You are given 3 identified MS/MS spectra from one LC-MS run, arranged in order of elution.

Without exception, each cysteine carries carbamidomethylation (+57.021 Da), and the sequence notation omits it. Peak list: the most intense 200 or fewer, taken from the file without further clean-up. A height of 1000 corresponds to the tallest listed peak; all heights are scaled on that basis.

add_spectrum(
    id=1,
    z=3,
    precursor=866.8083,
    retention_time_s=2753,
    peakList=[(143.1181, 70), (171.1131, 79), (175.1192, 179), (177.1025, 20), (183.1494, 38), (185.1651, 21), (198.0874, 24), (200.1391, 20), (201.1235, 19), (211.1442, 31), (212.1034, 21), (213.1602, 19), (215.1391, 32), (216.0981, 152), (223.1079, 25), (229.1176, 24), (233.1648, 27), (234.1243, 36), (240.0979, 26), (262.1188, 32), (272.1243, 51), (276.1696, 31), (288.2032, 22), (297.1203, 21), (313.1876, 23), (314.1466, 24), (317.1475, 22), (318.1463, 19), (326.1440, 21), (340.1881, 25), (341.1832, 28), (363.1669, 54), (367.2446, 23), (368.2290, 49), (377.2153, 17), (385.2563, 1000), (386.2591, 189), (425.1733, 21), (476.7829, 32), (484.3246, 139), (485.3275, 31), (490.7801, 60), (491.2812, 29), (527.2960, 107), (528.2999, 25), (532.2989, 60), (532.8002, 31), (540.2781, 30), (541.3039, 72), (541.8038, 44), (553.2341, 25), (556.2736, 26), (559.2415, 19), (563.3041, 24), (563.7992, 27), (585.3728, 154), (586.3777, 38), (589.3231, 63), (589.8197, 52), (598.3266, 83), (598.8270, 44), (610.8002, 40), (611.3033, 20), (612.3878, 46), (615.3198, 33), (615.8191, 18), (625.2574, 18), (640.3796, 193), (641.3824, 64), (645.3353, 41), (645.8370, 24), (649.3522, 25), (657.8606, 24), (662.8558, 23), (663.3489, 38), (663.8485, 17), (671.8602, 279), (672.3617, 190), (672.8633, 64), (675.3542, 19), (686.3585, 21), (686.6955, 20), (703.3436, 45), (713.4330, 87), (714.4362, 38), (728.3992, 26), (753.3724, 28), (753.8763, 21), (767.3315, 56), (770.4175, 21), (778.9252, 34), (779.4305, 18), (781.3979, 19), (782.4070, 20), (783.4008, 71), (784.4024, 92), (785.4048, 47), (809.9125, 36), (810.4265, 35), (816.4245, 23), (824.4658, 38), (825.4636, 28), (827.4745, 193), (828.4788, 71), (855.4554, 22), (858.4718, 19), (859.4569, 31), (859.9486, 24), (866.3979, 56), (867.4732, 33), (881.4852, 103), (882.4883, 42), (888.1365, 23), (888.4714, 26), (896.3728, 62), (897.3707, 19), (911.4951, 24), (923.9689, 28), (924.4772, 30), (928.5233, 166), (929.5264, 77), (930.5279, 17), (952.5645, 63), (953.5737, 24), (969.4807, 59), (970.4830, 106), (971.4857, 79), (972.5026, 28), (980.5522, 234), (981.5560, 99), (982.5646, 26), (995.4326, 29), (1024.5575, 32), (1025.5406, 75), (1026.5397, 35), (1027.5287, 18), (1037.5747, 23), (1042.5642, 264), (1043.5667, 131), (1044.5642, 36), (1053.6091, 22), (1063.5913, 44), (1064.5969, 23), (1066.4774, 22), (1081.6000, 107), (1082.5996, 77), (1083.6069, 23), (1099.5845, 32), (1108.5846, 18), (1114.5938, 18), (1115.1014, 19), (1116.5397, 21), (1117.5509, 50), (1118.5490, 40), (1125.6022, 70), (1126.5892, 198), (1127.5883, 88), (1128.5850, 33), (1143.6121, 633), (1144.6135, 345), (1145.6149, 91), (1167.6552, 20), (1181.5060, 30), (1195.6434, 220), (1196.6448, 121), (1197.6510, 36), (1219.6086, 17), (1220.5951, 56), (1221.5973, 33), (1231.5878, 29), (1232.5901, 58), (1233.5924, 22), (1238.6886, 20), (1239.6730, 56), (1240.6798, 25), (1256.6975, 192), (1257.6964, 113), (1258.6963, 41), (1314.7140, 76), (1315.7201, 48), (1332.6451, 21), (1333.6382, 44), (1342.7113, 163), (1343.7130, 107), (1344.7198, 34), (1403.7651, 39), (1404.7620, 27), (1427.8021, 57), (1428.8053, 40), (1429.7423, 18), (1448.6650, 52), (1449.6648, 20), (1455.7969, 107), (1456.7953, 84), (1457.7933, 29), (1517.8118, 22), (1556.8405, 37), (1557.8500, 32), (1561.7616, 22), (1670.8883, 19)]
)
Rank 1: GDVVRIPSGVTNFITNTNQTVPLR (confidence 0.99)
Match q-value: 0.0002
Observed mass: 2597.403 Da
Fragment annotation:
y1 175.1192
internal-IP-CO 183.1494
internal-TN-H2O 198.0874
internal-VT 201.1235
internal-IP 211.1442
internal-IT 215.1391
internal-TN 216.0981
internal-NF-CO 234.1243
internal-NF 262.1188
b3 272.1243
y2 288.2032
internal-TNT 317.1475
internal-PSGV 341.1832
internal-TNF 363.1669
y3-H2O 367.2446
y3-NH3 368.2290
y3 385.2563
y3 M+1 386.2591
y4 484.3246
y4 M+1 485.3275
b10++ 490.7801
b10++ M+1 491.2812
b5 527.2960
b5 M+1 528.2999
b11-H2O++ 532.2989
b11-H2O++ M+1 532.8002
b11++ 541.3039
b11++ M+1 541.8038
internal-PSGVTN 556.2736
y10-H2O++ 563.3041
y10-NH3++ 563.7992
y5 585.3728
y5 M+1 586.3777
b12-H2O++ 589.3231
b12-H2O++ M+1 589.8197
b12++ 598.3266
b12++ M+1 598.8270
a6 612.3878
b6 640.3796
b6 M+1 641.3824
b13-H2O++ 662.8558
b13-NH3++ 663.3489
b13-NH3++ M+1 663.8485
b13++ 671.8602
b13++ M+1 672.3617
b13++ M+2 672.8633
y6 713.4330
y6 M+1 714.4362
b14++ 728.3992
b15-NH3++ 770.4175
b15++ 778.9252
b15++ M+1 779.4305
b8 824.4658
b8 M+1 825.4636
y7 827.4745
y7 M+1 828.4788
b9 881.4852
b9 M+1 882.4883
y8-NH3 911.4951
y8 928.5233
y8 M+1 929.5264
y8 M+2 930.5279
a10 952.5645
a10 M+1 953.5737
b10 980.5522
b10 M+1 981.5560
b10 M+2 982.5646
y9-H2O 1024.5575
y9-NH3 1025.5406
y9-NH3 M+1 1026.5397
y9 1042.5642
y9 M+1 1043.5667
y9 M+2 1044.5642
a11 1053.6091
b11-H2O 1063.5913
b11-H2O M+1 1064.5969
b11 1081.6000
b11 M+1 1082.5996
b11 M+2 1083.6069
y10-H2O 1125.6022
y10-NH3 1126.5892
y10-NH3 M+1 1127.5883
y10-NH3 M+2 1128.5850
y10 1143.6121
y10 M+1 1144.6135
y10 M+2 1145.6149
a12 1167.6552
b12 1195.6434
b12 M+1 1196.6448
b12 M+2 1197.6510
y11-H2O 1238.6886
y11-NH3 1239.6730
y11-NH3 M+1 1240.6798
y11 1256.6975
y11 M+1 1257.6964
y11 M+2 1258.6963
a13 1314.7140
a13 M+1 1315.7201
b13 1342.7113
b13 M+1 1343.7130
b13 M+2 1344.7198
y12 1403.7651
y12 M+1 1404.7620
a14 1427.8021
a14 M+1 1428.8053
b14 1455.7969
b14 M+1 1456.7953
b14 M+2 1457.7933
y13 1517.8118
b15 1556.8405
b15 M+1 1557.8500
b16 1670.8883
Looks chimeric with: AVLDTNFWGSVYTTR (2+), giving b2 171.1131, y3 377.2153, y4 540.2781, y7 783.4008, y8 969.4807

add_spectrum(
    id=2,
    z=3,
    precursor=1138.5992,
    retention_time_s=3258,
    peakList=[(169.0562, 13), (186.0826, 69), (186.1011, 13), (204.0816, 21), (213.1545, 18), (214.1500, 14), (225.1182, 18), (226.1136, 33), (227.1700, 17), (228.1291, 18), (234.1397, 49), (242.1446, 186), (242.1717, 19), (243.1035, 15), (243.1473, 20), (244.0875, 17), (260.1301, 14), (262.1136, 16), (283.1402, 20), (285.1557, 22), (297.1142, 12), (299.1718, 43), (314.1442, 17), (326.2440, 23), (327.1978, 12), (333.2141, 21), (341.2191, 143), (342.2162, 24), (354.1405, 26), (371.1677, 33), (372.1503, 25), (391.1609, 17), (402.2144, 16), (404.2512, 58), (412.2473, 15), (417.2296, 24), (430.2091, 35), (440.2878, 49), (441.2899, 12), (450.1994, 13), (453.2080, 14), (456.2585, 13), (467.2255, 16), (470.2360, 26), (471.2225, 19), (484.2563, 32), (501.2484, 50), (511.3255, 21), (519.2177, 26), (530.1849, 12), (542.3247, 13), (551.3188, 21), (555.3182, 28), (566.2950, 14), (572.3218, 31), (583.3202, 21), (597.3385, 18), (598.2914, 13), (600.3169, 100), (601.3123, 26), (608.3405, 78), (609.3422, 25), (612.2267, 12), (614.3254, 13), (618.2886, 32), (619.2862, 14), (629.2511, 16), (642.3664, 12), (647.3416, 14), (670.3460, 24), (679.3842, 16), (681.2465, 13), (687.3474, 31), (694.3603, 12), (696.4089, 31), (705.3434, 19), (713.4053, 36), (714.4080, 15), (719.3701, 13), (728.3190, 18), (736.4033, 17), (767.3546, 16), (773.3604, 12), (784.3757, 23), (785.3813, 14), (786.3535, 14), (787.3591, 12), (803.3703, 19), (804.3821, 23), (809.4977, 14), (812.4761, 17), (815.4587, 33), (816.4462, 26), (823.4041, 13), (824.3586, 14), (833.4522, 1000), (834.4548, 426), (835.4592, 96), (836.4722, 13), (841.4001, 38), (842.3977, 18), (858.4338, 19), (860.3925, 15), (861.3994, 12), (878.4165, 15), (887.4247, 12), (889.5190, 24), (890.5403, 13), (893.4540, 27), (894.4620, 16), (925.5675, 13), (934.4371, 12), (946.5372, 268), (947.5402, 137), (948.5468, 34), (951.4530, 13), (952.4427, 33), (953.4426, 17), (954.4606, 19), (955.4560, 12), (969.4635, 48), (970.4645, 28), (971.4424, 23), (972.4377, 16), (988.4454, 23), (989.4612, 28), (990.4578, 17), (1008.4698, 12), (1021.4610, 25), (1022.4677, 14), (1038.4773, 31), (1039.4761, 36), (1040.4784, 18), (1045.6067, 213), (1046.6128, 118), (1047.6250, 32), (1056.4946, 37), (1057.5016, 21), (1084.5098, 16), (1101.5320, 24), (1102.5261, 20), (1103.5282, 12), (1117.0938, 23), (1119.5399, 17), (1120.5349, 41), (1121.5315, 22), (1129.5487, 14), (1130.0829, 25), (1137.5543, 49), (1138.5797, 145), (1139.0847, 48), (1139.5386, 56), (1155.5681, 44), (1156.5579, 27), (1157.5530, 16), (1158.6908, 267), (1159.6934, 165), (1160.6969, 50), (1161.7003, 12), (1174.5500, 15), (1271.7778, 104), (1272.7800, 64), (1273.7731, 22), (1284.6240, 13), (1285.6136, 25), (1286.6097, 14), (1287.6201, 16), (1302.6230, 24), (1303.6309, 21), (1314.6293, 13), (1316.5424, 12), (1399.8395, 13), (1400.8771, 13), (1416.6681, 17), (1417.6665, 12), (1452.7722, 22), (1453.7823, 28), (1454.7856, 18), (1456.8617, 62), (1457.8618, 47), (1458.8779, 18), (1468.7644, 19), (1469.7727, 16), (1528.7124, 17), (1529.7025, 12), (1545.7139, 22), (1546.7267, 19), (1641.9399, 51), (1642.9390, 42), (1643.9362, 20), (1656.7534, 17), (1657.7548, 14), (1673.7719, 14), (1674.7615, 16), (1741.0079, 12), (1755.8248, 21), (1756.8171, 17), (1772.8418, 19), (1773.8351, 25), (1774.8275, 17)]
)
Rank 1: IQVVDDNGQSVFNEQVGQGQIIVIPQGFAVSK (confidence 0.99)
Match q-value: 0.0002
Observed mass: 3412.776 Da
Fragment annotation:
internal-PQG 283.1402
internal-QVG 285.1557
internal-GQI 299.1718
internal-QGQ 314.1442
internal-IIV 326.2440
y3 333.2141
b3 341.2191
internal-NEQ-H2O 354.1405
internal-GQGQ 371.1677
internal-NEQ 372.1503
internal-FNE 391.1609
y4 404.2512
y8++ 417.2296
internal-PQGF 430.2091
b4 440.2878
b4 M+1 441.2899
internal-NEQV 471.2225
internal-PQGFA 501.2484
internal-FNEQ 519.2177
y5 551.3188
b5 555.3182
internal-PQGFAV 600.3169
y6 608.3405
y6 M+1 609.3422
b6 670.3460
y7-NH3 719.3701
y7 736.4033
b7-NH3 767.3546
b7 784.3757
b7 M+1 785.3813
y16-H2O++ 812.4761
b8-H2O 823.4041
y8 833.4522
y8 M+1 834.4548
y8 M+2 835.4592
b8 841.4001
b8 M+1 842.3977
y9 946.5372
y9 M+1 947.5402
y9 M+2 948.5468
b9-H2O 951.4530
b9-NH3 952.4427
b9-NH3 M+1 953.4426
b9 969.4635
b9 M+1 970.4645
b10-H2O 1038.4773
b10-NH3 1039.4761
b10-NH3 M+1 1040.4784
y10 1045.6067
y10 M+1 1046.6128
y10 M+2 1047.6250
b10 1056.4946
b10 M+1 1057.5016
b11 1155.5681
y11 1158.6908
y11 M+1 1159.6934
y11 M+2 1160.6969
y11 M+3 1161.7003
y12 1271.7778
y12 M+1 1272.7800
y12 M+2 1273.7731
b12-H2O 1284.6240
b12-NH3 1285.6136
b12-NH3 M+1 1286.6097
b12-NH3 M+2 1287.6201
b12 1302.6230
b12 M+1 1303.6309
y13 1399.8395
b13 1416.6681
b13 M+1 1417.6665
y14 1456.8617
y14 M+1 1457.8618
b14-NH3 1528.7124
b14 1545.7139
b14 M+1 1546.7267
y16 1641.9399
y16 M+1 1642.9390
y16 M+2 1643.9362
b15-NH3 1656.7534
b15-NH3 M+1 1657.7548
b15 1673.7719
b15 M+1 1674.7615
y17 1741.0079
b16-NH3 1755.8248
b16-NH3 M+1 1756.8171
b16 1772.8418
b16 M+1 1773.8351
b16 M+2 1774.8275

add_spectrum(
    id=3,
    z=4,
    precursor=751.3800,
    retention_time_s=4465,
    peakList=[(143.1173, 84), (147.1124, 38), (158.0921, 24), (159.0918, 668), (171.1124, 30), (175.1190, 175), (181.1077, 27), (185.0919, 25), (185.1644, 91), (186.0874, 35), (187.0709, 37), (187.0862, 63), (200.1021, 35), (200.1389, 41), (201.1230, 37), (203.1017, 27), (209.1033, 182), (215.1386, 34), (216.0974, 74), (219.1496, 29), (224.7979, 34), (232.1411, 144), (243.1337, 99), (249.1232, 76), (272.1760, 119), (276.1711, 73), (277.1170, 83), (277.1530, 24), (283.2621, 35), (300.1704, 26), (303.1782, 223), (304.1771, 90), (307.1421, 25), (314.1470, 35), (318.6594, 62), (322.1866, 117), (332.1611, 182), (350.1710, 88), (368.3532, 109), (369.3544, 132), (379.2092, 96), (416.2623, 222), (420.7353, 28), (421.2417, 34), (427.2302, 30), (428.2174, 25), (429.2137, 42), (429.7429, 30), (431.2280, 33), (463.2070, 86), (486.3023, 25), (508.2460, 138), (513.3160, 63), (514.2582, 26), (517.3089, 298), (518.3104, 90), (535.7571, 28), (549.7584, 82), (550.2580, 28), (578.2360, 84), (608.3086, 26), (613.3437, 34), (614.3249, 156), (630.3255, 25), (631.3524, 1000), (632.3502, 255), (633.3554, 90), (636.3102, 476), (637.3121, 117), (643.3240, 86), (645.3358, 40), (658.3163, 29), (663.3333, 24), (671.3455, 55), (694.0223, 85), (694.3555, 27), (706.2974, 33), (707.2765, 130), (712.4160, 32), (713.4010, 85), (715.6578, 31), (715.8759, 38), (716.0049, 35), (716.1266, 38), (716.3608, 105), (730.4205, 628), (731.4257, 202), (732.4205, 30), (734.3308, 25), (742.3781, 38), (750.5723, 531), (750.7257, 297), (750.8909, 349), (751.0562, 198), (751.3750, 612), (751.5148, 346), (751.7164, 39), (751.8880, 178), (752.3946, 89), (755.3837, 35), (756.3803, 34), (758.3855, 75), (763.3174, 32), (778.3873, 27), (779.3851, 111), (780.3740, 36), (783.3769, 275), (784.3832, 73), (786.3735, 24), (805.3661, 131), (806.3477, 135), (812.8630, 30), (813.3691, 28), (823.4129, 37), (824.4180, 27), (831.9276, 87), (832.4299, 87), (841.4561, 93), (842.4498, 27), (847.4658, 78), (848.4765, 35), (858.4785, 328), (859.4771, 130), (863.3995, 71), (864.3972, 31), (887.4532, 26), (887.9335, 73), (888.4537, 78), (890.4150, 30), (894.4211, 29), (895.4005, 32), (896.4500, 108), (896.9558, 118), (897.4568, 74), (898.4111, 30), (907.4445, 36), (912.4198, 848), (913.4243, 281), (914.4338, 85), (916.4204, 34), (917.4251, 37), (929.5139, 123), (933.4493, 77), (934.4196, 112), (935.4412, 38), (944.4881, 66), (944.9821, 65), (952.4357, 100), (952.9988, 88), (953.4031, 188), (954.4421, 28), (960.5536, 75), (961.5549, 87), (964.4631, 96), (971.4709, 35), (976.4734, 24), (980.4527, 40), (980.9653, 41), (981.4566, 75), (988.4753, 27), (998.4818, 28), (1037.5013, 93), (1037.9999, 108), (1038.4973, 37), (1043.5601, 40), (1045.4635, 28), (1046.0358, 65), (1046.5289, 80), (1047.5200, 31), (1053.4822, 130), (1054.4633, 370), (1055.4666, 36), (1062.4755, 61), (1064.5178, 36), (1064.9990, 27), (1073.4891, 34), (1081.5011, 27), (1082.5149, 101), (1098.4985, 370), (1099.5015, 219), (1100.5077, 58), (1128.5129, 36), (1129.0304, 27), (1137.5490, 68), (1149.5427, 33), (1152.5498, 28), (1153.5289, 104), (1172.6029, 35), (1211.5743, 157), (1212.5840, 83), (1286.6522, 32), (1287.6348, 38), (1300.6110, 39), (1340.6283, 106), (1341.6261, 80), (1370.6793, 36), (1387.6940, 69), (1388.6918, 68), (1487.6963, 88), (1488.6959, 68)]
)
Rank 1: HAIGEQFEWIEFKTNENAQVNTLAGR (confidence 0.99)
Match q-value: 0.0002
Observed mass: 3001.491 Da
Fragment annotation:
internal-IG-CO 143.1173
y1-NH3 158.0921
W immonium 159.0918
internal-IG 171.1124
y1 175.1190
a2 181.1077
internal-NA 186.0874
internal-GE 187.0709
internal-AQ 200.1021
b2 209.1033
internal-TL 215.1386
internal-TN 216.0974
y2 232.1411
internal-IE 243.1337
internal-FE-CO 249.1232
internal-WI-CO 272.1760
internal-FK 276.1711
internal-FE 277.1170
internal-WI 300.1704
y3 303.1782
b3-H2O 304.1771
internal-NAQ 314.1470
b6++ 318.6594
b3 322.1866
b4 379.2092
y4 416.2623
y8-H2O++ 420.7353
internal-IGEQ 428.2174
internal-EWI 429.2137
y8++ 429.7429
b5 508.2460
y5 517.3089
y5 M+1 518.3104
b9++ 549.7584
b9++ M+1 550.2580
y6-H2O 613.3437
y6-NH3 614.3249
y6 631.3524
y6 M+1 632.3502
y6 M+2 633.3554
b6 636.3102
b6 M+1 637.3121
y7-H2O 712.4160
y7-NH3 713.4010
y7 730.4205
y7 M+1 731.4257
parent++++ 751.3750
a7 755.3837
a7 M+1 756.3803
b7 783.3769
b7 M+1 784.3832
y15-NH3++ 823.4129
y15++ 831.9276
y15++ M+1 832.4299
y8-NH3 841.4561
y8 858.4785
y8 M+1 859.4771
y16-H2O++ 887.4532
y16-NH3++ 887.9335
b8-NH3 895.4005
y16++ 896.4500
y16++ M+1 896.9558
y16++ M+2 897.4568
b8 912.4198
b8 M+1 913.4243
b8 M+2 914.4338
y9 929.5139
y17-NH3++ 944.4881
y17-NH3++ M+1 944.9821
y17++ 952.9988
b16-H2O++ 971.4709
y10 1043.5601
y18++ 1046.0358
y18++ M+1 1046.5289
b9 1098.4985
b9 M+1 1099.5015
b9 M+2 1100.5077
b19-NH3++ 1128.5129
y11 1172.6029
b10 1211.5743
b10 M+1 1212.5840
y12 1286.6522
b11 1340.6283
b11 M+1 1341.6261
y13-NH3 1370.6793
y13 1387.6940
y13 M+1 1388.6918
b12 1487.6963
b12 M+1 1488.6959

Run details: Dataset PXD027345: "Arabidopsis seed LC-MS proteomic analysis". The sample was taken from Arabidopsis thaliana. The study follows total protein levels in Arabidopsis seeds at five physiological stages of germination: dry seed and 6, 26, 48 and 72 hours after imbibition, each in three biological replicates. The proteome was compared with total and polysome-associated mRNA from the same extracts to test whether changes in polysome association precede changes in protein abundance. Freeze-dried seeds extracted in Tris/sucrose/KCl/MgCl2 buffer with cycloheximide and chloramphenicol; chloroform/methanol precipitation; tryptic digest; Oasis HLB SPE cleanup; nanoAcquity 2-D UPLC coupled to Q Exactive HF. Experimental condition: strain: Columbia-0; material: germinating seeds; genotype: wild type; extract: total protein, chloroform/methanol precipitation, tryptic digest. The proteins underwent trypsin digestion. Peptides were fragmented with HCD and the spectra were recorded on Q Exactive HF.